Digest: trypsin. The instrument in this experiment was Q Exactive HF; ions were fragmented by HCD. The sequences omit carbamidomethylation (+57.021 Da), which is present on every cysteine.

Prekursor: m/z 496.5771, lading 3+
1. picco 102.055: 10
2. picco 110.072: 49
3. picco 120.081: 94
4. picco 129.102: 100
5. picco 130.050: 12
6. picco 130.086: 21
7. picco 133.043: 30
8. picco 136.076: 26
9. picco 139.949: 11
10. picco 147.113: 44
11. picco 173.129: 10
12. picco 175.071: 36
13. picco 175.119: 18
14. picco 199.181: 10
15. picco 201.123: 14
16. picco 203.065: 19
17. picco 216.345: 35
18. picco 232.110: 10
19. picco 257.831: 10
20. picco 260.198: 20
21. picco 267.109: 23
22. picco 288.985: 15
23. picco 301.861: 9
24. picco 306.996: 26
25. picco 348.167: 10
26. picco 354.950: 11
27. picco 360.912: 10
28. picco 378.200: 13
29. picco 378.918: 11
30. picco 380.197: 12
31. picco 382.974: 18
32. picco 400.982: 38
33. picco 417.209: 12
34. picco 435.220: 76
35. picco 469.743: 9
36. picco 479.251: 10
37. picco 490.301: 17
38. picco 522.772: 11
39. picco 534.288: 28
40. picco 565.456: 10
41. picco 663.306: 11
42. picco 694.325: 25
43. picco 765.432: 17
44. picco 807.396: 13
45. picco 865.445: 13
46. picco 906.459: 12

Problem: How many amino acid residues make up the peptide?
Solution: Residue count: 14.

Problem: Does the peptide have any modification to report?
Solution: No modification to report.

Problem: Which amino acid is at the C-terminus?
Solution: K = lysine.

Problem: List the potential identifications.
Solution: DSIEHVLCVGGSSK - 99%

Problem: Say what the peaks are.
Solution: 102.06 is immonium E | 110.07 is immonium H | 129.10 is y(1)-H2O | 130.09 is y(1)-NH3 | 133.04 is immonium C(cam) | 147.11 is y(1) | 175.07 is a(2) | 203.07 is b(2) | 378.20 is y(4) | 417.21 is y(5)-H2O | 435.22 is y(5) | 534.29 is y(6) | 663.31 is b(6)-H2O | 694.33 is y(7) | 807.40 is y(8) | 906.46 is y(9)